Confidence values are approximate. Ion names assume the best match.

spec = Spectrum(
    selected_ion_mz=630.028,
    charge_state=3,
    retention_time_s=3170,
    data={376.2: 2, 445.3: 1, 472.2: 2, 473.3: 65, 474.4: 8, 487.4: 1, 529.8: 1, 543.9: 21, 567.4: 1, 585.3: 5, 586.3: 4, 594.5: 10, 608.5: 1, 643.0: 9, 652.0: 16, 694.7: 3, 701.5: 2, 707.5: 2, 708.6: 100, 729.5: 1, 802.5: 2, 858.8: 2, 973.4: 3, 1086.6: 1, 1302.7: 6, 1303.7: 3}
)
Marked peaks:
376.2  y1
473.3  y2
474.4  y2 13C
543.9  b8^2
585.3  b9-H2O^2
594.5  b9^2
643.0  b10-H2O^2
652.0  b10^2
701.5  y4
708.6  b11^2
802.5  y5
973.4  b7
1086.6  b8
1302.7  b10
1303.7  b10 13C
Candidate: (tmt)-ADSLLEDITDIPK(tmt), probability 99%
Mods: a TMT 6/10/11-plex tag on the N-terminus and a TMT 6/10/11-plex tag on K13; Calculated monoisotopic mass: 1887.0607 Da; Intensity explained: 93%; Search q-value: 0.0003; Taxon: Homo sapiens; Order not fixed by the main ion series: A1-D7

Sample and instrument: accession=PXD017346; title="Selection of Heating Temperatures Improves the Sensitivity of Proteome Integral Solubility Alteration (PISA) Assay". The sample comes from Homo sapiens. Conditions of this sample: material: cell line lysate. Cleavage enzyme: trypsin. Setup: Orbitrap Fusion, CID. Fragment tolerance: 0.5 m/z.